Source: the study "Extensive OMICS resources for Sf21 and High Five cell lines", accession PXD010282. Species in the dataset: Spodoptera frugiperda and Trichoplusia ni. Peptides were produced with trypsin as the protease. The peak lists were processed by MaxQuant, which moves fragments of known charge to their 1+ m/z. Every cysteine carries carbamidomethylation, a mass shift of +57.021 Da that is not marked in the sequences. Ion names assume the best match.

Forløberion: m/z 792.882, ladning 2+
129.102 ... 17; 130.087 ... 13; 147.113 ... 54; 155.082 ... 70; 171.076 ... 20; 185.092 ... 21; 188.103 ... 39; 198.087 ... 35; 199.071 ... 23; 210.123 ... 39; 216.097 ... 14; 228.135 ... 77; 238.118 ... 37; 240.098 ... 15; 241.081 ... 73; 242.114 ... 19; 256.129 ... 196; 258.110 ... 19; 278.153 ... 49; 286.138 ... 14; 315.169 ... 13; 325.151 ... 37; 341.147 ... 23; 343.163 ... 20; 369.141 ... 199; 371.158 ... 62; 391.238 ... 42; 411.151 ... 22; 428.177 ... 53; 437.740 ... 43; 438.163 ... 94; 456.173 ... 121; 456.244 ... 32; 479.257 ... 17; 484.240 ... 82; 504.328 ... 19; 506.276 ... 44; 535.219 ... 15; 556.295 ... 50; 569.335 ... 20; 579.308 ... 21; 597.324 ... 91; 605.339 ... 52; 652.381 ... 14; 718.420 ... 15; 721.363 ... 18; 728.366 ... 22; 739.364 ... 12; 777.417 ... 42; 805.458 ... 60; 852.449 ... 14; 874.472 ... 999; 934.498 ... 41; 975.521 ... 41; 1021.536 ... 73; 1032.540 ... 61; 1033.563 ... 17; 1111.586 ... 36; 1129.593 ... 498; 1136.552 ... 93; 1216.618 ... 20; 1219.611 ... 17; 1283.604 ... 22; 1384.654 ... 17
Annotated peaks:
  147.11 y1 +K
  278.15 y2 +M
  391.24 y3 +L
  777.42 y7
  874.47 y8 +P
  437.74 y8++
  975.52 y9 +T
  1032.54 y10 +G
  1129.59 y11 +P
  1216.62 y12 +S
  241.08 b2 +[-17.0265]-QE
  369.14 b3 +Q
  456.17 b4 +S
  129.10 y1-H2O
  130.09 y1-NH3
  479.26 y9-H2O++
  1111.59 y11-H2O
  556.30 y11-H2O++
  728.37 y14-H2O++
  438.16 b4-H2O
  535.22 b5-H2O
  341.15 a3
  428.18 a4
  155.08 int(PG)
  185.09 int(SP)
  188.10 int(QS-CO)
  198.09 int(QS-H2O)
  216.10 int(QS)
  238.12 int(PGT-H2O)
  240.10 int(EQ-H2O)
  242.11 int(SPG)
  256.13 int(PGT)
  258.11 int(EQ)
  343.16 int(SPGT)
  371.16 int(PGSE)
  484.24 int(PGSEL)
  597.32 int(PGSELL)
Top candidate: [-17.0265]-QEQSPGTPGSELLMK (very high, 99%)
Modified residues: cyclisation to pyroglutamate on the N-terminus | Elemental formula: C67H109N17O25S | Source protein: Signal recognition particle subunit SRP72 (LOC113495185, A0A7E5VMR2) | Neutral mass: 1583.749 Da | Order taken from the database: Q1-E2, G9-L12